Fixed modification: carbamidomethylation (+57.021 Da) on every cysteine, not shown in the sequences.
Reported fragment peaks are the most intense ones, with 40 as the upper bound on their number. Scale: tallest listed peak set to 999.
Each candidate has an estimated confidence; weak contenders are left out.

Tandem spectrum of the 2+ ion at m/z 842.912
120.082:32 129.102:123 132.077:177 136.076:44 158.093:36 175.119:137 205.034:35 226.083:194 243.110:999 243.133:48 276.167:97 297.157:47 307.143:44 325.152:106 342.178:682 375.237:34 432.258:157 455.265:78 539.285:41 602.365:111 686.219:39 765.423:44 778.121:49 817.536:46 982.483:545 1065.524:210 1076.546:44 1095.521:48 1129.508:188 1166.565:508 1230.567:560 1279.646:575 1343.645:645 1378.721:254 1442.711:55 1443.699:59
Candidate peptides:
* NQVLTM[Oxidation]GCYGIGVTR (confidence 0.99)
Chemical formula: C70H117N21O23S2 | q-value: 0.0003 | From protein: Proline--tRNA ligase (proS, A0ABD0BY45) | Residues: 436-450 | Taxon: Enterobacter cloacae
Labelled peaks: y1 175.119; y2 276.167; y3 375.237; y4 432.258; y6 602.365; y7 765.423; y9 982.483; y10 1129.508; y11 1230.567; y12 1343.645; y13 1442.711; b2 243.110; b3 342.178; b4 455.265; y1-NH3 158.093; y10-CH4SO 1065.524; y11-CH4SO 1166.565; y12-CH4SO 1279.646; y13-CH4SO 1378.721; b2-NH3 226.083; b3-NH3 325.152; b5-NH3 539.285; immonium Y 136.076

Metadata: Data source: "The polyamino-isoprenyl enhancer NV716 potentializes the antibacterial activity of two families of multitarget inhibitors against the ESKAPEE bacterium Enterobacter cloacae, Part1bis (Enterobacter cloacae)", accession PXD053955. The sample was obtained from Enterobacter cloacae. Recorded for this sample: strain: ATCC 23355; material: cell lysate; extract: streptavidin enrichment of click-labelled proteins. Proteolytic enzyme: trypsin. Recorded on Q Exactive Plus. Peaks come from MaxQuant's processed lists, in which most multiply charged fragments are given as 1+.